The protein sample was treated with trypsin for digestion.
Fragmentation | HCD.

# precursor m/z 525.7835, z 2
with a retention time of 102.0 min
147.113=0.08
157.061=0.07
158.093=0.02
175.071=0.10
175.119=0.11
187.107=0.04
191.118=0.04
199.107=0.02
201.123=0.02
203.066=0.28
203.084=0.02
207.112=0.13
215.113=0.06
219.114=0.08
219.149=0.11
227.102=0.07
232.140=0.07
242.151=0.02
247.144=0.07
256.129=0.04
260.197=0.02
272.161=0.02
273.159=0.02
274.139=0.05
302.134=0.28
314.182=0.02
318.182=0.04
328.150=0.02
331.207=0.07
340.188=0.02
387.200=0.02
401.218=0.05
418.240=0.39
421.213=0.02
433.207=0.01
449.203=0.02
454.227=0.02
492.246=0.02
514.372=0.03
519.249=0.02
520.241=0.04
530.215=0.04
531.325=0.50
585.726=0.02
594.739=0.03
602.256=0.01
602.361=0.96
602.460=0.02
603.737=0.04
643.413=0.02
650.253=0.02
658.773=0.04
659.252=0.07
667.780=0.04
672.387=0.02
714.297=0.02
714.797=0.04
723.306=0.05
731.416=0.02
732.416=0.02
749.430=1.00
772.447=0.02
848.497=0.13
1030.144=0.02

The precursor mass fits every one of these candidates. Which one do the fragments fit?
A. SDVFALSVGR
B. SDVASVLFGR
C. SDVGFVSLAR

It is A, SDVFALSVGR.

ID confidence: very strong, 99%
Explained peaks: [(158.093, "y1-NH3"), (175.071, "a2"), (175.119, "y1"), (187.107, "int. SV"), (191.118, "int. FA-CO"), (201.123, "int. LS"), (203.066, "b2"), (215.113, "y2-NH3"), (219.114, "int. FA"), (219.149, "int. VF-CO"), (232.140, "y2"), (247.144, "int. VF"), (272.161, "int. ALS"), (274.139, "a3"), (302.134, "b3"), (314.182, "y3-NH3"), (318.182, "int. VFA"), (331.207, "y3"), (401.218, "y4-NH3"), (418.240, "y4"), (433.207, "int. DVFA"), (449.203, "b4"), (492.246, "a5"), (520.241, "b5"), (531.325, "y5"), (602.361, "y6"), (731.416, "y7-H2O"), (749.430, "y7"), (848.497, "y8")]